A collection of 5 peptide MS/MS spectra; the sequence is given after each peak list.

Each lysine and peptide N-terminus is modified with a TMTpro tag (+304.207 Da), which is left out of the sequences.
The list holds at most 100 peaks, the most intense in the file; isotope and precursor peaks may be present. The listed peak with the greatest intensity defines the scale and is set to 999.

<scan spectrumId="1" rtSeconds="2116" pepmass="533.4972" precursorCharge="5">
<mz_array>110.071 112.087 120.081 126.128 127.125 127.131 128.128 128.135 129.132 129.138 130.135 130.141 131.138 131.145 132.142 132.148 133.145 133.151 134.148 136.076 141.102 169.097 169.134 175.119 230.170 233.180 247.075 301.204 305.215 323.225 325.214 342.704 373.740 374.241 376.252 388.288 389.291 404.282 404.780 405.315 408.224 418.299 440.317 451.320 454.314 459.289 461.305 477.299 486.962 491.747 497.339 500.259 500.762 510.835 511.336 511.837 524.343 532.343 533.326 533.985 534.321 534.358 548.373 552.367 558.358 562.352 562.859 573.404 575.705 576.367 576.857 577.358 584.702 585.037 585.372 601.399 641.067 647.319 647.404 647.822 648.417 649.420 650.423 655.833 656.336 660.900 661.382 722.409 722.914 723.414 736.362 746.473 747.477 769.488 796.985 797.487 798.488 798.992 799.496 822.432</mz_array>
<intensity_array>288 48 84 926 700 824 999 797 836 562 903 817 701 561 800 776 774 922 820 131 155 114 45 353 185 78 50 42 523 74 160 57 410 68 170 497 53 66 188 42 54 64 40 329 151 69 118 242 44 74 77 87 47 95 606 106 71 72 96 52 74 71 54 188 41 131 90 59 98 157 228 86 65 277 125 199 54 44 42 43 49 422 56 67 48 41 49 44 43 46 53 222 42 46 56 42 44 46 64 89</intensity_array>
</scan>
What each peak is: 175.119: y1, 500.259: y7^2+, 655.833: y10^2+, 376.252: b1, 477.299: b2, 576.367: b3, 822.432: b5, 491.747: y7-17^2+, 647.319: y10-17^2+, 459.289: b2-18, 558.358: b3-18, 548.373: a3, 112.087: imm. R-17, 136.076: imm. Y, 305.215: tag ion, 126.128: reporter, 127.125: reporter, 127.131: reporter, 128.128: reporter, 128.135: reporter, 129.132: reporter, 129.138: reporter, 130.135: reporter, 130.141: reporter, 131.138: reporter, 131.145: reporter, 132.142: reporter, 132.148: reporter, 133.145: reporter, 133.151: reporter, 134.148: reporter, 500.762: y7^2+ isotope, 647.822: y10-17^2+ isotope, 656.336: y10^2+ isotope
Matches:
- ATVMDVKPVDYREYGRR (90%)
Calculated monoisotopic mass: 2662.4510 Da
Share of listed intensity explained: 66%

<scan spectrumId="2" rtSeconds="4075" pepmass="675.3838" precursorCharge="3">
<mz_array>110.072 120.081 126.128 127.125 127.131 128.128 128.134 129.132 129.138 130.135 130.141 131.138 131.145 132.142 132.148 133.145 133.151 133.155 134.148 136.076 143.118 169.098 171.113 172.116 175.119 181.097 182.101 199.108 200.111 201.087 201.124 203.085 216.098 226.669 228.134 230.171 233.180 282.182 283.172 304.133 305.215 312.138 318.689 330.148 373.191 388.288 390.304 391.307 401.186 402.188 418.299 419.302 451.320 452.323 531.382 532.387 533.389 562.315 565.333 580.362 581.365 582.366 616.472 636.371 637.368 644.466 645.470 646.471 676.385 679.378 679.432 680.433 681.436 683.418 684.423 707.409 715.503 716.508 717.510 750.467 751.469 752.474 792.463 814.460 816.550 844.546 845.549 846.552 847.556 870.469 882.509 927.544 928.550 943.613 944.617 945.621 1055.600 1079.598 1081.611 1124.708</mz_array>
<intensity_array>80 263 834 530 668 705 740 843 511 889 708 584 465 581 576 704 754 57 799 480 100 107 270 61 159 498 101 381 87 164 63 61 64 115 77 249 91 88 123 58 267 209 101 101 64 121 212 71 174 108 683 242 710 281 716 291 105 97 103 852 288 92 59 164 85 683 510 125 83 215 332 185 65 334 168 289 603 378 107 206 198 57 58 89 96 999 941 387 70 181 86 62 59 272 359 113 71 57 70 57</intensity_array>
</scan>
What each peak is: 175.119: y1, 683.418: y6, 814.460: y7, 927.544: y8, 1055.600: y9, 418.299: b1, 565.333: b2, 636.371: b3, 707.409: b4, 870.469: b5, 390.304: a1, 136.076: imm. Y, 305.215: tag ion, 126.128: reporter, 127.125: reporter, 127.131: reporter, 128.128: reporter, 128.134: reporter, 129.132: reporter, 129.138: reporter, 130.135: reporter, 130.141: reporter, 131.138: reporter, 131.145: reporter, 132.142: reporter, 132.148: reporter, 133.145: reporter, 133.151: reporter, 133.155: reporter, 134.148: reporter, 391.307: a1 isotope, 419.302: b1 isotope, 684.423: y6 isotope, 928.550: y8 isotope
Matches:
- LM[Oxidation]AAYVQLMPALVQR (99%)
Calculated monoisotopic mass: 2023.1283 Da
Share of listed intensity explained: 50%

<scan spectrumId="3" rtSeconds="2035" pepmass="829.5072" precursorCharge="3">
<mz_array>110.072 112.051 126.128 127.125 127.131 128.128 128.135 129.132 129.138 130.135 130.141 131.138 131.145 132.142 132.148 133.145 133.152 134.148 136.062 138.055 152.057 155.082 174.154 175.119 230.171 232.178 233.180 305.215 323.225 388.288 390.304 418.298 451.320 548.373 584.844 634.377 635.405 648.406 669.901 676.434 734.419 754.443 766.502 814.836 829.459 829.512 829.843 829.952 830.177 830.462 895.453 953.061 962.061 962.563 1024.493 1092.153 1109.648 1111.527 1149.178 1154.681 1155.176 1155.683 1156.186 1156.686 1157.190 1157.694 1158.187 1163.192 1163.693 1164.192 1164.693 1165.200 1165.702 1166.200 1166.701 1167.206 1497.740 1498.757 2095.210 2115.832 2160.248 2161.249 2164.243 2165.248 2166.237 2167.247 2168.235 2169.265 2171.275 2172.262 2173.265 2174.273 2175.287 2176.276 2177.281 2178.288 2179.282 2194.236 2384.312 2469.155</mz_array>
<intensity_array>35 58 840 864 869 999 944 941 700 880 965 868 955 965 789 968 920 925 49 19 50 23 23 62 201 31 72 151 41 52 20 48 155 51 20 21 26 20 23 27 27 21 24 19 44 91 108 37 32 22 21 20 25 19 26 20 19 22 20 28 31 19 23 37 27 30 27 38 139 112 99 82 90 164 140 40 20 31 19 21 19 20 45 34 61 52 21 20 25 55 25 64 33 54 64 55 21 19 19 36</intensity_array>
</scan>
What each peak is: 451.320: y1, 766.502: y4, 1109.648: y7, 754.443: y10^2+, 418.298: b1, 962.061: b11^2+, 953.061: b11-18^2+, 390.304: a1, 829.512: precursor^3+, 305.215: tag ion, 126.128: reporter, 127.125: reporter, 127.131: reporter, 128.128: reporter, 128.135: reporter, 129.132: reporter, 129.138: reporter, 130.135: reporter, 130.141: reporter, 131.138: reporter, 131.145: reporter, 132.142: reporter, 132.148: reporter, 133.145: reporter, 133.152: reporter, 134.148: reporter, 829.843: precursor^3+ isotope, 830.177: precursor^3+ 2nd isotope, 962.563: b11^2+ isotope
Matches:
- IKELRENTQTTIK (90%)
Calculated monoisotopic mass: 2485.5050 Da
Share of listed intensity explained: 83%

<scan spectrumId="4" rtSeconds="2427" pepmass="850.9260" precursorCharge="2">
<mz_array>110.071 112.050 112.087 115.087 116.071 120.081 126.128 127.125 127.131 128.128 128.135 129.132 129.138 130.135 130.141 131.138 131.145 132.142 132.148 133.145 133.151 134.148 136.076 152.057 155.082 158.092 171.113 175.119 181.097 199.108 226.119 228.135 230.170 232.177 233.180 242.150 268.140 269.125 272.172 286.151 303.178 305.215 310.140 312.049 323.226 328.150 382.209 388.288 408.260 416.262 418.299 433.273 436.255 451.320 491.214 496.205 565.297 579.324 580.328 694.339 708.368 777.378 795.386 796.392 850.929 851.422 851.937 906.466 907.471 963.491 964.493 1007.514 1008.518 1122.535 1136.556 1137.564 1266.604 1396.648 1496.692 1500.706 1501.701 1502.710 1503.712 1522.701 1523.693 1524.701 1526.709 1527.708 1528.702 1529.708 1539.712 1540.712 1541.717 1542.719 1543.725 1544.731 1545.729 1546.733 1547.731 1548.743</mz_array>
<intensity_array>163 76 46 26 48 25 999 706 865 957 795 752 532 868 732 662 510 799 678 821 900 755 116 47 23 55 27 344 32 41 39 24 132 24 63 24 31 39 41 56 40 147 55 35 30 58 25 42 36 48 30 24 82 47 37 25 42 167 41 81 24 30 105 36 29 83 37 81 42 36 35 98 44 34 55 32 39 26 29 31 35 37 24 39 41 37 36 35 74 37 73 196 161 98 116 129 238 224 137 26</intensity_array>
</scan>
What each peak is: 175.119: y1, 303.178: y2, 416.262: y3, 579.324: y4, 708.368: y5, 906.466: y7, 1007.514: y8, 1136.556: y9, 436.255: b1, 565.297: b2, 694.339: b3, 795.386: b4, 1122.535: b7, 158.092: y1-17, 286.151: y2-17, 777.378: b4-18, 408.260: a1, 850.929: precursor^2+, 310.140: internal ETP-18, 328.150: internal ETP, 491.214: internal PTEY, 112.087: imm. R-17, 136.076: imm. Y, 305.215: tag ion, 126.128: reporter, 127.125: reporter, 127.131: reporter, 128.128: reporter, 128.135: reporter, 129.132: reporter, 129.138: reporter, 130.135: reporter, 130.141: reporter, 131.138: reporter, 131.145: reporter, 132.142: reporter, 132.148: reporter, 133.145: reporter, 133.151: reporter, 134.148: reporter, 580.328: y4 isotope, 796.392: b4 isotope, 907.471: y7 isotope, 1008.518: y8 isotope, 1137.564: y9 isotope
Matches:
- MEETPTEYLQR (99%)
Calculated monoisotopic mass: 1699.8412 Da
Share of listed intensity explained: 81%

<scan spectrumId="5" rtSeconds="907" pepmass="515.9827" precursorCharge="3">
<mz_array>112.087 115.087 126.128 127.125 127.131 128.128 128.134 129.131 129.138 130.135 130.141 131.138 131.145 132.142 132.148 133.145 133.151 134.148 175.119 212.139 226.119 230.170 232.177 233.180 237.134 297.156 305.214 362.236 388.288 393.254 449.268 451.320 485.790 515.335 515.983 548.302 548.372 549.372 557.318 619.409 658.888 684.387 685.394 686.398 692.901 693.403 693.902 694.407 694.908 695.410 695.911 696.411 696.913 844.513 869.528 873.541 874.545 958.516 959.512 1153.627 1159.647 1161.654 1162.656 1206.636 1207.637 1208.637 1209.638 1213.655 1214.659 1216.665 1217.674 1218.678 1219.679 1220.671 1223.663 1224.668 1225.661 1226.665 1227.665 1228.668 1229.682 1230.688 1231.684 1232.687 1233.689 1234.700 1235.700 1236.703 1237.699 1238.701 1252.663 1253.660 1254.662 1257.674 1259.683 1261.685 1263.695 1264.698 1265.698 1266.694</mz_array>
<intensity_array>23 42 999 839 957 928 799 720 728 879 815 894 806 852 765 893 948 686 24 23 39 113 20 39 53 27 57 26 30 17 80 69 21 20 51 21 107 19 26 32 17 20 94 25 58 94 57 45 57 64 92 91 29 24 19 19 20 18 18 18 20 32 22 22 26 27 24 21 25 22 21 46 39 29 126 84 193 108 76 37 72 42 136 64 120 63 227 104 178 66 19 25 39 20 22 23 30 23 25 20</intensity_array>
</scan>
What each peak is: 451.320: y1, 548.372: y2, 619.409: y3, 844.513: y5, 362.236: b1, 449.268: b2, 685.394: b4-17, 515.983: precursor^3+, 112.087: imm. R-17, 305.214: tag ion, 126.128: reporter, 127.125: reporter, 127.131: reporter, 128.128: reporter, 128.134: reporter, 129.131: reporter, 129.138: reporter, 130.135: reporter, 130.141: reporter, 131.138: reporter, 131.145: reporter, 132.142: reporter, 132.148: reporter, 133.145: reporter, 133.151: reporter, 134.148: reporter, 549.372: y2 isotope, 686.398: b4-17 isotope
Matches:
- GSPRPQAPK (90%)
Calculated monoisotopic mass: 1544.9284 Da
Share of listed intensity explained: 80%

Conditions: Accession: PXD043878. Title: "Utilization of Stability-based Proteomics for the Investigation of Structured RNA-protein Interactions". The sample material stems from Homo sapiens. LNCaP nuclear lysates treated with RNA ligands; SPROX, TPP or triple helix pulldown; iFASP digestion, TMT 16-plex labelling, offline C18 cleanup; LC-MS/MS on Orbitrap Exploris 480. Recorded for this sample: strain: LNCaP; material: nuclear lysate. Proteins were cut into peptides with trypsin. Fragment spectra were generated by HCD and measured on Orbitrap Exploris 480.